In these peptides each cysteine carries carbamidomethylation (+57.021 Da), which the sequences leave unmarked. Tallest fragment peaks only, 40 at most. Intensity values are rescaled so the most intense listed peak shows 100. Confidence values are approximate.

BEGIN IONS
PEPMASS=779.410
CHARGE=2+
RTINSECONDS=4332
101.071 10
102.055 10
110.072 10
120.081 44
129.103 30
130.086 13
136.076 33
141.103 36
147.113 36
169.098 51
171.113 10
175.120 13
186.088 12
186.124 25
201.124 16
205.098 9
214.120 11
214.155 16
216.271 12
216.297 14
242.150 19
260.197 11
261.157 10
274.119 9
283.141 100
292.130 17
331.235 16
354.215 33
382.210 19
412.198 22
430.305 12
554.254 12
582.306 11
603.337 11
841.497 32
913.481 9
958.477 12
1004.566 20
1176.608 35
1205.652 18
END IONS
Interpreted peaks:
mz,ion
147.113,y1
260.197,y2
331.235,y3
430.305,y4
841.497,y7
1004.566,y8
1176.608,y10
169.098,b2
283.141,b3
382.210,b4
554.254,b6
129.103,y1-H2O
130.086,y1-NH3
141.103,a2
354.215,a4
171.113,int. VA
186.088,int. AN
186.124,int. NV-CO
214.120,int. NV
412.198,int. PWQ
582.306,int. PWQVA
101.071,imm Q
136.076,imm Y
Peptide matches:
1. PANVGDYPWQVAIK (almost certain, 99%)
Molecular formula: C73H108N18O20 | Share of listed intensity explained: 70% | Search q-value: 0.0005 | From protein: Complement factor I (Cfi, Q61129) | Organism: Mus musculus | Precursor neutral mass: 1556.805 Da | Residues the ladder does not order: P1-A2, G5-D6, P8-Q10

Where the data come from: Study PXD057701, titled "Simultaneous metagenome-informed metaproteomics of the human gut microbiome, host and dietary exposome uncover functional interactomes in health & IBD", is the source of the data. Organisms in this study: Homo sapiens and Mus musculus. Protease for the digest: trypsin. Precursors were fragmented using HCD.